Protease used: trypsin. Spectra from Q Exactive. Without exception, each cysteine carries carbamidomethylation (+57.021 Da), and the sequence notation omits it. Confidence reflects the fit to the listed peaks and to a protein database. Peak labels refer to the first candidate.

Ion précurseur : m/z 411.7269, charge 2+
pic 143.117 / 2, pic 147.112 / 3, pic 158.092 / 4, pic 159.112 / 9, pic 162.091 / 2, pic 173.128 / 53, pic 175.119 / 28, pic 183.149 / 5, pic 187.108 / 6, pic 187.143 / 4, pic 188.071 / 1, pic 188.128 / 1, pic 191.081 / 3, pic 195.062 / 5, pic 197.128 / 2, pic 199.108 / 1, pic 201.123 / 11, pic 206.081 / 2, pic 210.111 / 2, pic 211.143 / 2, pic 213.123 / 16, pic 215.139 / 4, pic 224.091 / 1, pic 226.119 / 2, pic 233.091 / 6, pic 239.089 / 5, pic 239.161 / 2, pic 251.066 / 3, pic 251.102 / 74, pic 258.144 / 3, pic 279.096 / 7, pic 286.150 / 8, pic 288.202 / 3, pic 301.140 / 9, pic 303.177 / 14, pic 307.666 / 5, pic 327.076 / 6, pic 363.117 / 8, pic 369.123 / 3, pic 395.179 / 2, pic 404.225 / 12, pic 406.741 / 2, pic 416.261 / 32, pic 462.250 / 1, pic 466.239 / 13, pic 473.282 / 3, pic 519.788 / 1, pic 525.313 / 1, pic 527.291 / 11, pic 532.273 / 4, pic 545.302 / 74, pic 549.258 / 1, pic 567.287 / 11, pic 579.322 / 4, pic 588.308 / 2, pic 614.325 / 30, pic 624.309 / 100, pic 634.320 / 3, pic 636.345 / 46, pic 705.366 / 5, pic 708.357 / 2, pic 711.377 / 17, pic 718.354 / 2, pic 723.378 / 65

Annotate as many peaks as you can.
175.119  y1+
303.177  y2+
466.239  y3+
579.322  y4+
636.345  y5+
723.378  y6+
187.108  b2+
158.092  y1-NH3+
286.150  y2-NH3+
705.366  y6-H2O+
226.119  b3-H2O+
159.112  a2+
258.144  int SGL

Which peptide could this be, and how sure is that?
VSGLYQR (99%)

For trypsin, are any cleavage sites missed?
Missed sites: 0.